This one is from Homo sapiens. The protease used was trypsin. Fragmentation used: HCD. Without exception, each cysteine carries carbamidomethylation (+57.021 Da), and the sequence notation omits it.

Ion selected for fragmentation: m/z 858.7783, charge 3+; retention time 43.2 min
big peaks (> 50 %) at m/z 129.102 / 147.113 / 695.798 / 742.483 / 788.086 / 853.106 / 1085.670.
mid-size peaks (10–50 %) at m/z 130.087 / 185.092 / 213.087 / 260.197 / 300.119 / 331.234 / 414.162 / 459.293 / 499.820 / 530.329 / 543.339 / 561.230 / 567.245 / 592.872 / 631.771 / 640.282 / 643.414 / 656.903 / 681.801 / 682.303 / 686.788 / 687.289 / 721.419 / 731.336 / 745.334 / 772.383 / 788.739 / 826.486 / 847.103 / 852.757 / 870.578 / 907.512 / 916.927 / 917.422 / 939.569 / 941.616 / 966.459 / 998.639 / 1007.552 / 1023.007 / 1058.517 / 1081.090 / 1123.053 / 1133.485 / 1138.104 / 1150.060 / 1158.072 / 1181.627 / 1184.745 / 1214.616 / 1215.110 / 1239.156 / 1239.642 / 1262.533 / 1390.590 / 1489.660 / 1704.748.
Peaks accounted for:
147.113 → y1
260.197 → y2
331.234 → y3
459.293 → y4
530.329 → y5
643.414 → y6
742.483 → y7
870.578 → y8
941.616 → y9
998.639 → y10
499.820 → y10 2+
1085.670 → y11
543.339 → y11 2+
1184.745 → y12
592.872 → y12 2+
656.903 → y13 2+
721.419 → y14 2+
907.512 → y17 2+
1007.552 → y19 2+
1081.090 → y20 2+
1138.104 → y21 2+
1181.627 → y22 2+
788.086 → y22 3+
213.087 → b2
300.119 → b3
414.162 → b4
561.230 → b5
917.422 → b8
1133.485 → b10
567.245 → b10 2+
1262.533 → b11
631.771 → b11 2+
1390.590 → b12
695.798 → b12 2+
1489.660 → b13
745.334 → b13 2+
1704.748 → b16
916.927 → b17 2+
966.459 → b18 2+
1023.007 → b19 2+
1058.517 → b20 2+
1158.072 → b22 2+
1214.616 → b23 2+
129.102 → y1-H2O
130.087 → y1-NH3
686.788 → b12-H2O 2+
687.289 → b12-NH3 2+
185.092 → a2
853.106 → parent-NH3 3+
1215.110 → b23 2+ M+1
Proposed sequence: PDSNFAERSEEQVSGAKVIAQALK
P(correct): 0.99
Mods: none | Chemical formula: C110H180N32O39 | Calculated monoisotopic mass: 2573.3085 Da | Bond coverage: 20 of 23 | Protein: 2-hydroxyacyl-CoA lyase 1 (HACL1, Q9UJ83) | Protein positions: 2-25 | Protein's organism: Homo sapiens | Order not shown by the fragments: P1-D2, A6-E7, S9-E10